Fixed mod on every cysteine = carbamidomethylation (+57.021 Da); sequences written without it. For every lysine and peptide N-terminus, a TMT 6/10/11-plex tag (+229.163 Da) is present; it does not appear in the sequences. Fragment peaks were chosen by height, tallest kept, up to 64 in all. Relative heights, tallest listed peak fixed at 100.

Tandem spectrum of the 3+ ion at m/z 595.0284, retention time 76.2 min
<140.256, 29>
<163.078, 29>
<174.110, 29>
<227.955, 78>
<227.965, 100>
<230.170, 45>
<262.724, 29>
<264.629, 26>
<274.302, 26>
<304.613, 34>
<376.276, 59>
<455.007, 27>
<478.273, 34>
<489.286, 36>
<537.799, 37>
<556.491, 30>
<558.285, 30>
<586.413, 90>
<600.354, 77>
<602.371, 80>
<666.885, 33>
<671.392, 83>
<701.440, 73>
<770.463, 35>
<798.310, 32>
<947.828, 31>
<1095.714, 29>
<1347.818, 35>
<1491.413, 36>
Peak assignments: 376.276 y1; 586.413 y3; 600.354 b4; 671.392 b5; 770.463 b6; 230.170 intact tag
Putative peptide: GVVDAVNALEPIK 90%
PTMs: only the fixed ones
Monoisotopic mass: 1782.0657 Da
Mass error: -1.3 ppm
From protein: Glutathione S-transferase S1 (GstS1, P41043)
Neutral mass: 1782.063 Da
Order not shown by the fragments: G1-D4, N7-E10, P11-I12

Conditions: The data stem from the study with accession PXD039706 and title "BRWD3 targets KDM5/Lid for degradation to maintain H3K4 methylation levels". The sample analysed here came from Drosophila melanogaster. Sample conditions: material: embryos; time: 18-24 h after egg laying; extract: anti-HA immunoprecipitation; mixed conditions: BRWD3-HA IP and Oregon-R control IP, 3 replicates each. enzyme=trypsin. Instrument used: Orbitrap Fusion. Fragmentation used: HCD.